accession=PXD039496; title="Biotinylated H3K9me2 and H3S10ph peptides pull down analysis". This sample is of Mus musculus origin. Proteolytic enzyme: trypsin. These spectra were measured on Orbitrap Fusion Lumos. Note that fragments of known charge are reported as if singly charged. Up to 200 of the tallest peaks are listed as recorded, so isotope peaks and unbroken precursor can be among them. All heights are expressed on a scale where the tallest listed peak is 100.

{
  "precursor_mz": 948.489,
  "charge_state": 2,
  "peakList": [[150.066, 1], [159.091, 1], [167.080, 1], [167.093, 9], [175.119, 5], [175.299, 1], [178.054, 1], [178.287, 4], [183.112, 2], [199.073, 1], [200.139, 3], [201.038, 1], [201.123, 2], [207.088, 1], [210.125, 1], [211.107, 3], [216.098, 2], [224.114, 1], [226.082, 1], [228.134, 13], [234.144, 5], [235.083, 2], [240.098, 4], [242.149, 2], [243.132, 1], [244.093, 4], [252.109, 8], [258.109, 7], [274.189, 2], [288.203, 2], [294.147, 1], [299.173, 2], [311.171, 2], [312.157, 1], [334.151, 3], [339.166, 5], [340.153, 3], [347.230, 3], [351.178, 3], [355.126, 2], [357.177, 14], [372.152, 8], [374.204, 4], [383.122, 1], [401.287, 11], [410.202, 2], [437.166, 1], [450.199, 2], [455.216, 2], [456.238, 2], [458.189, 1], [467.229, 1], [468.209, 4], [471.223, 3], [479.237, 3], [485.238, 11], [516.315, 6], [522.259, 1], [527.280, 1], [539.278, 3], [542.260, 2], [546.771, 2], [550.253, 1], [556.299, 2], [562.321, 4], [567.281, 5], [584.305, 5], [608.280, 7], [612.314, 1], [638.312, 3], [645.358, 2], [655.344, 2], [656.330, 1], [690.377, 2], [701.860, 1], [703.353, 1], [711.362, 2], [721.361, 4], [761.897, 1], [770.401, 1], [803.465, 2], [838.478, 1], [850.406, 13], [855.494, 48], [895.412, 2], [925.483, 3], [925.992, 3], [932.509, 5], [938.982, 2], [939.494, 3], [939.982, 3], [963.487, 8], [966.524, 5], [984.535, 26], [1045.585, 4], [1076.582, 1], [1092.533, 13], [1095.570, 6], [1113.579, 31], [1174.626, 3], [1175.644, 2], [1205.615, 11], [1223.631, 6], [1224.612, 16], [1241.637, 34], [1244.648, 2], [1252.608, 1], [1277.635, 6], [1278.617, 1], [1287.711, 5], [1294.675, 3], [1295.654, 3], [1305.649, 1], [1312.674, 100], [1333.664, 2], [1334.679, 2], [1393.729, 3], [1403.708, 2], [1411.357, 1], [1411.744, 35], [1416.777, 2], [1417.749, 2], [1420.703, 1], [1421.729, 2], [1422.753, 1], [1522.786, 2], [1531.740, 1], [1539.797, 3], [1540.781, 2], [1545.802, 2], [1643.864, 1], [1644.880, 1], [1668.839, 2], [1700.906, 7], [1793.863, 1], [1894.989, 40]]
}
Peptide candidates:
#1 LNEQVAQEEPLEDLLR	99%
Mods: none
Chemical formula: C81H134N22O30
Monoisotopic mass: 1894.9636 Da
Intensity explained: 63%
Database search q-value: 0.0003
Protein match: Protein RRP5 homolog (Pdcd11, Q6NS46)
Protein positions: 123-138
Taxon: Mus musculus
Measured neutral mass: 1894.963 Da
Peak labels:
y11 1312.674
y7 855.494
y12 1411.744
y10 1241.637
y9 1113.579
y8 984.535
y10-NH3 1224.612
b3 357.177
b2 228.134
y3 401.287
b4 485.238
internal NEQ 372.152
internal EQ 258.109
y9-H2O 1095.570
y4 516.315
y10-H2O 1223.631
b5 584.305
b5-NH3 567.281
y1 175.119
y8-H2O 966.524
b3-H2O 339.166
internal NE 244.093
b4-NH3 468.209
internal EQ-H2O 240.098
b2-NH3 211.107
a2 200.139
internal NEQV 471.223
b3-NH3 340.153
b6-NH3 638.312
y12-H2O 1393.729
y11-H2O 1294.675
y13 1539.797
precursor-NH3 2+ 939.982
y11-NH3 1295.654
internal NE-CO 216.098
y13-NH3 1522.786
y5 645.358
internal QVA 299.173
b6 655.344
y2 288.203
y14 1668.839
internal PLED 455.216
b8-NH3 895.412
internal NE-H2O 226.082
internal LE 243.132
b4-H2O 467.229
b2-H2O 210.125
y13-NH3 2+ 761.897
y13 2+ 770.401
y10-H2O 2+ 612.314
internal AQEE 458.189